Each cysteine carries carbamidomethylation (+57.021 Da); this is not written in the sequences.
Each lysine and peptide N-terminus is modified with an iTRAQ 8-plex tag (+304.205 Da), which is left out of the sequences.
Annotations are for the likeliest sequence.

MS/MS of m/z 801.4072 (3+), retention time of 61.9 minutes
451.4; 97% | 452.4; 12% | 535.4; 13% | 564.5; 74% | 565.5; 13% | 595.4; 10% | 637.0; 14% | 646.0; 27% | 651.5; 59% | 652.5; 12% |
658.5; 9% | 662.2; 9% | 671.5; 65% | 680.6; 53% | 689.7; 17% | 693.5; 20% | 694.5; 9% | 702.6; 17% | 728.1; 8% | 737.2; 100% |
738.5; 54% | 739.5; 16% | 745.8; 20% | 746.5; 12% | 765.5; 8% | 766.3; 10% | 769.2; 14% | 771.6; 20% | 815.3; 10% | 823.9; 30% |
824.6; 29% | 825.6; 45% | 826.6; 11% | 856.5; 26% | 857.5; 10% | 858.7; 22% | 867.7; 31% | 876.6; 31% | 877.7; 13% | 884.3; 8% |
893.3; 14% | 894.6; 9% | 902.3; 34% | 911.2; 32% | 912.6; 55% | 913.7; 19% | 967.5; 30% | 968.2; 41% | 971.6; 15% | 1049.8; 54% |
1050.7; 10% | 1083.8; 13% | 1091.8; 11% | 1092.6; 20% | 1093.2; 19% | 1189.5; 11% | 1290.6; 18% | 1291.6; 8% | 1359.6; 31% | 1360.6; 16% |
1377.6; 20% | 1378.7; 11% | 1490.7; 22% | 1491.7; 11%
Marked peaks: b10-H2O(2+) = 737.2, y1 = 451.4, y2 = 564.5, y3 = 651.5, y6 = 912.6, y4 = 738.5, b9-H2O(2+) = 680.6, y5 = 825.6, b14-H2O(2+) = 911.2, b13(2+) = 876.6, b9-H2O = 1359.6, b13-H2O(2+) = 867.7, b12-H2O(2+) = 823.9, b15-H2O(2+) = 967.5, b8(2+) = 646.0, b5 = 856.5, b10 = 1490.7, b9 = 1377.6, b10(2+) = 745.8, b4 = 693.5, y6 M+1 = 913.7, b8 = 1290.6, b9(2+) = 689.7, b9-H2O M+1 = 1360.6, y4 M+1 = 739.5, b6 = 971.6, b8-H2O(2+) = 637.0, y2 M+1 = 565.5, b2 = 535.4, y3 M+1 = 652.5, y1 M+1 = 452.4, b7 = 1189.5, y5 M+1 = 826.6, b10 M+1 = 1491.7, b9 M+1 = 1378.7, b5 M+1 = 857.5, y6-H2O = 894.6, b4 M+1 = 694.5, b8 M+1 = 1291.6
Matches:
1. TESAYDW(diox)TSLSSSSIK	probable
Formula: C90[13C]14H164N24[15N]2O38; Theoretical neutral mass: 2401.2110 Da; Precursor error: -4.7 ppm; Matched intensity: 70%; Cleavages seen: 13 of 15; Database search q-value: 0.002; Protein: Ras association (RalGDS/AF-6) and pleckstrin homology domains 1 (Raph1, A0A8I6A272); Location: 573-588; Neutral mass: 2401.200 Da; Residues the ladder does not order: T1-E2, S3-A4

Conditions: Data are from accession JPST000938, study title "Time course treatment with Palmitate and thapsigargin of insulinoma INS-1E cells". The origin of the sample is Rattus rattus. Sample conditions: material: INS-1E insulinoma cells; strain: INS-1E. Enzymatic digestion was performed using trypsin. MS2 spectra: CID, acquired on LTQ Orbitrap Velos. Fragment masses are of low resolution, good to about 0.5 m/z.